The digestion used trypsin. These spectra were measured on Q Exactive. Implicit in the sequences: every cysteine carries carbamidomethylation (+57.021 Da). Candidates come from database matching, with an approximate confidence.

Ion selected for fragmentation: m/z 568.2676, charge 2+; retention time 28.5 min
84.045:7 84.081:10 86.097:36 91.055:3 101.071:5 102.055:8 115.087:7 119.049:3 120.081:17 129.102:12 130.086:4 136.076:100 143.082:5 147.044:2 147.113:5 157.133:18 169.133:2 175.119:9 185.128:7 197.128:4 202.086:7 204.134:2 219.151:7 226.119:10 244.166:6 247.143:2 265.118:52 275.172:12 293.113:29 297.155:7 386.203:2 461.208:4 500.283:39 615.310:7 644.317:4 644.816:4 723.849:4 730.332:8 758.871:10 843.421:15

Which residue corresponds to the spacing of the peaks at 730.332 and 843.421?
The observed gap, 113.089, agrees with the residue mass of leucine or isoleucine (L/I), 113.084.

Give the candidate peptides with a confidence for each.
YELDDPQAGK
Confidence: almost certain, 99%
Alternatives: none

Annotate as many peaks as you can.
147.11 y1, 204.13 y2, 275.17 y3, 500.28 y5, 615.31 y6, 730.33 y7, 843.42 y8, 293.11 b2, 129.10 y1-H2O, 130.09 y1-NH3, 386.20 y4-NH3, 265.12 a2, 226.12 int(PQ), 297.16 int(PQA), 84.05 immonium E-H2O, 84.08 immonium K-NH3, 86.10 immonium L/I, 101.07 immonium Q, 102.06 immonium E, 136.08 immonium Y